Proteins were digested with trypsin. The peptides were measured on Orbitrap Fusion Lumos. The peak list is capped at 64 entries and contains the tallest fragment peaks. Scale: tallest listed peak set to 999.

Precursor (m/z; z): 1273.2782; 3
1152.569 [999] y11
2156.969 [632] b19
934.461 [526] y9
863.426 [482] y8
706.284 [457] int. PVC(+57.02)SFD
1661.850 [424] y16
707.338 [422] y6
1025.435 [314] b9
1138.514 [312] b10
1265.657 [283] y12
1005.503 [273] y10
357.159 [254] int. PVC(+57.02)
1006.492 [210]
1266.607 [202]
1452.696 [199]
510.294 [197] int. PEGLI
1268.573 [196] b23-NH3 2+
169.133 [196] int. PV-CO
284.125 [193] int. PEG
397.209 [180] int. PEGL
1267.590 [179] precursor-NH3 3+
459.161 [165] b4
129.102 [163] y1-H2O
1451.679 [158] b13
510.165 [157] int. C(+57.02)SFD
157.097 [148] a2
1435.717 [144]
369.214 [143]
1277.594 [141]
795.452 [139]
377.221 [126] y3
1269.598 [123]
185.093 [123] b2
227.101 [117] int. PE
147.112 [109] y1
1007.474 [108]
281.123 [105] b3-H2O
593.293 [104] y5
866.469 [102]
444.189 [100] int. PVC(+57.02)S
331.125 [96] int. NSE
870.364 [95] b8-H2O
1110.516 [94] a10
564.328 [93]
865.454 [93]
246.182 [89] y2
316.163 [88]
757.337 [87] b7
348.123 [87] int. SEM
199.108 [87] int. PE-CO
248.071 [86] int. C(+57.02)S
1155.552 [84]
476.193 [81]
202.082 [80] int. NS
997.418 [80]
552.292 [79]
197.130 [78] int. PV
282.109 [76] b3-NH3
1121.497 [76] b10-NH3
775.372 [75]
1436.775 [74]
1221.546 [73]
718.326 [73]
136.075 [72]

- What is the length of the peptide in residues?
  Residue count: 35.

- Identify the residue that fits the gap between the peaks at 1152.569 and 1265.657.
  The residue matching the gap of 113.088 is leucine or isoleucine (L/I), residue mass 113.084.

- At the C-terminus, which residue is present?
  Lysine, written K.

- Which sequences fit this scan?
  SPNC(+57.02)QGLMHLQGKPVC(+57.02)SFDPEGLIFAAGVNSEMVK (secure)

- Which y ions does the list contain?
  y1, y2, y3, y5, y6, y8, y9, y10, y11, y12 and y16.

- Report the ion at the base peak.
  m/z: 1152.569 | Ion: y11 | Description: the last 11 residues (FAAGVNSEMVK), charge 1+

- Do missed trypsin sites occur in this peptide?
  None.